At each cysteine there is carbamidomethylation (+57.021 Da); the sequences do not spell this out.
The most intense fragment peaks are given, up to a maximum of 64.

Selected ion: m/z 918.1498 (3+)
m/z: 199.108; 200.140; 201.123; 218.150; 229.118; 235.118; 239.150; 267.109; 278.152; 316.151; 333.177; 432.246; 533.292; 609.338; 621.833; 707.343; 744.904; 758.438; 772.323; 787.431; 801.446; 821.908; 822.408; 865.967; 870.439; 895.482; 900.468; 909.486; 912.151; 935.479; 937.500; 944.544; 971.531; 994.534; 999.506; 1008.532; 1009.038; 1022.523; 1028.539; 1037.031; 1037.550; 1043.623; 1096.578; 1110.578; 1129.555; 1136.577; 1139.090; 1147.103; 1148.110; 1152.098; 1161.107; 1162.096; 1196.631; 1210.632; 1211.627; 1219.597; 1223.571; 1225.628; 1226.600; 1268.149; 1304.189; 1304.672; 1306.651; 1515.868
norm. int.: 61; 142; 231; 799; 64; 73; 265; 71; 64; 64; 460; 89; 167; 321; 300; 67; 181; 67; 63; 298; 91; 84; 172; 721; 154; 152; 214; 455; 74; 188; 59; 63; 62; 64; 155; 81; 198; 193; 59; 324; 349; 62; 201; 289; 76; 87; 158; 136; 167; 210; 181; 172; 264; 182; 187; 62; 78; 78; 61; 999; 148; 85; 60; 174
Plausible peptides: {"VRVYGPGLERDVFLESPTGFTVDAK": "99%"}
Modifications: none | Chemical formula: C125H194N32O38 | Intensity explained: 58% | Measured neutral mass: 2751.428 Da | Order taken from the database: V1-E9, R10-D11, V12-F13, P17-T18, G19-F20, A24-K25
Assignments: {"internal PT": 199.108, "y2-H2O": 200.140, "y2-NH3": 201.123, "y2": 218.150, "b2-NH3": 239.150, "y3-NH3": 316.151, "y3": 333.177, "y4": 432.246, "y5": 533.292, "b11^2+": 621.833, "b13^2+": 744.904, "b14^2+": 801.446, "b15^2+": 865.967, "b16-H2O^2+": 900.468, "b16^2+": 909.486, "prec-H2O^3+": 912.151, "y9": 935.479, "b9": 971.531, "b18^2+": 1008.532, "y10": 1022.523, "b19-NH3^2+": 1028.539, "b20^2+": 1110.578, "b21-H2O^2+": 1152.098, "b21^2+": 1161.107, "b22^2+": 1210.632, "b11-NH3": 1225.628, "b23^2+": 1268.149}

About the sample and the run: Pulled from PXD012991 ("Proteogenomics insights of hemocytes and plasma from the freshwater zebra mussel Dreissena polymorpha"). Biological source: Dreissena polymorpha. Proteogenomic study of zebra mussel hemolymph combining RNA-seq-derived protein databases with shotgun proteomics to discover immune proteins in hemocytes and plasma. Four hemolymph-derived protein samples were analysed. Proteins run briefly into SDS-PAGE, excised as a single band, trypsin digested; peptides analysed by LC-MS/MS on a Q Exactive HF. Proteins were digested with trypsin.